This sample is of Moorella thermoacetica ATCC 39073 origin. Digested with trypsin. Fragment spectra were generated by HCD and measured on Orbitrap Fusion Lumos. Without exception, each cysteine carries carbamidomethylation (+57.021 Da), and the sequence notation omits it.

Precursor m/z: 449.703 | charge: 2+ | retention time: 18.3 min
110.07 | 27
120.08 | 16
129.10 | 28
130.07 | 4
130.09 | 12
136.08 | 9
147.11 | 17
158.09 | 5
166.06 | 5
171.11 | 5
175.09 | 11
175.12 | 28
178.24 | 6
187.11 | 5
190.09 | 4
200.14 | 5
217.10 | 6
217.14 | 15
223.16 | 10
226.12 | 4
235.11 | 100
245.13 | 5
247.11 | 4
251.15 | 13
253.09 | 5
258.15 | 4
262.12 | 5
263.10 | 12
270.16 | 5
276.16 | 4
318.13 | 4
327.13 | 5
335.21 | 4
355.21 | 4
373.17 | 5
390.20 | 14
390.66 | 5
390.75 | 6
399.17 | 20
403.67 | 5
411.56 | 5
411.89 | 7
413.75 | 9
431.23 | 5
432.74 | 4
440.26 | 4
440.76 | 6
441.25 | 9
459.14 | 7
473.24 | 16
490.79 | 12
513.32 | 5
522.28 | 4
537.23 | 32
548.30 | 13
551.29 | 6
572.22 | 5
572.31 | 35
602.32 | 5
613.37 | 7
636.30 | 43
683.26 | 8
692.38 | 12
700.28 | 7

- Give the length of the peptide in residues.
  The peptide is 7 residues long.

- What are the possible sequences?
  DFVM(+15.99)NEK (99%)

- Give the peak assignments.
  m/z 235.11: a2
m/z 636.30: y5
m/z 572.31: y5-CH4SO
m/z 537.23: y4
m/z 129.10: y1-H2O
m/z 147.11: y1
m/z 473.24: y4-CH4SO
m/z 120.08: immonium F
m/z 390.20: y3
m/z 263.10: b2
m/z 130.09: y1-NH3
m/z 373.17: y3-NH3
m/z 276.16: y2
m/z 258.15: y2-H2O

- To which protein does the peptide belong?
  CoA enzyme activase (Moth_1005, Q2RJR9), residues 119 to 125 (shared; other genes: 2).